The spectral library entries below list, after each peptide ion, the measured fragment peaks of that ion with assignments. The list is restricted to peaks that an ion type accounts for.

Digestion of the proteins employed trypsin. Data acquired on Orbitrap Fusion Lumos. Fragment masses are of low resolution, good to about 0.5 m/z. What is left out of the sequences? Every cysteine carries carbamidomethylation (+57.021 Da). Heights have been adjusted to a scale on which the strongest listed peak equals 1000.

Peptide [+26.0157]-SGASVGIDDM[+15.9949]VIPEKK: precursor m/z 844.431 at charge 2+
m/z 501.3, y 1000, ion y4
m/z 311.2, y 486, ion b4-H2O
m/z 410.2, y 241, ion b5-H2O
m/z 329.2, y 219, ion b4
m/z 242.1, y 216, ion b3
m/z 1260.6, y 203, ion y11
m/z 485.3, y 191, ion b6
m/z 171.1, y 160, ion b2
m/z 614.4, y 155, ion y5
m/z 275.2, y 145, ion y2
m/z 975.5, y 92, ion b10 or y8
m/z 1090.5, y 79, ion y9
m/z 598.4, y 78, ion b7
m/z 428.2, y 76, ion b5
m/z 835.6, y 68, ion precursor-H2O++
m/z 301.2, y 66, ion a4
m/z 147.1, y 65, ion y1
m/z 467.3, y 62, ion b6-H2O
m/z 680.5, y 55, ion y12++
m/z 502.4, y 53, ion y4 isotope
m/z 631.0, y 52, ion y11++
m/z 1074.6, y 41, ion b11
m/z 483.3, y 38, ion y4-H2O
m/z 860.4, y 34, ion y7
m/z 257.2, y 28, ion y2-H2O
m/z 404.3, y 27, ion y3
Probability: 0.90